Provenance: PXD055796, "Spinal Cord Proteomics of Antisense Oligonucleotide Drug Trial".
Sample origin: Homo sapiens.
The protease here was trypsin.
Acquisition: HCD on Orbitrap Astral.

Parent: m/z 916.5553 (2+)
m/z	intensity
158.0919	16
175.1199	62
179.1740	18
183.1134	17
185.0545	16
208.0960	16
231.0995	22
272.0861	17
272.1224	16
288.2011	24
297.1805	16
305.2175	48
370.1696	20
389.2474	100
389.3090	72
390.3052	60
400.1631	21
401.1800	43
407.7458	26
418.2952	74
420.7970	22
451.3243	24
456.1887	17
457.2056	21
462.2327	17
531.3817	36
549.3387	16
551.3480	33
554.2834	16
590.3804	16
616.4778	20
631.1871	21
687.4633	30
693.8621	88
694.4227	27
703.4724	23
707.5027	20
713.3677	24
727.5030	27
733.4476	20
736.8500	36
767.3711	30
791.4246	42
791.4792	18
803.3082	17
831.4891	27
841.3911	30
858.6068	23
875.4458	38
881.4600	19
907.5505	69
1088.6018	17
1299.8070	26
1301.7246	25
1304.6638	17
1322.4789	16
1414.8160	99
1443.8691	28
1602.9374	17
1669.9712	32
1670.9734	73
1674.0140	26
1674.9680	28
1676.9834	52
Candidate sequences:
#1 (tmtpro)-ILITIVEEVETLR | 99%
Modified residues: a TMTpro tag on the N-terminus; Formula: C77[13C]7H147N17[15N]2O25; Calculated monoisotopic mass: 1831.0991 Da; Intensity explained: 35%; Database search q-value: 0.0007; From protein: Plectin (PLEC, Q15149); Protein's organism: Homo sapiens; Precursor neutral mass: 1831.096 Da; Order not fixed by the main ion series: I3-I5, E7-E10
Peak labels:
ion	m/z
y1-NH3	158.0919
y1	175.1199
y2	288.2011
y3	389.2474
a1	390.3052
b1	418.2952
b2	531.3817
a3	616.4778
b4-H2O	727.5030
b5	858.6068
y7	875.4458
p-H2O++	907.5505
y11	1301.7246
y12	1414.8160
b10	1443.8691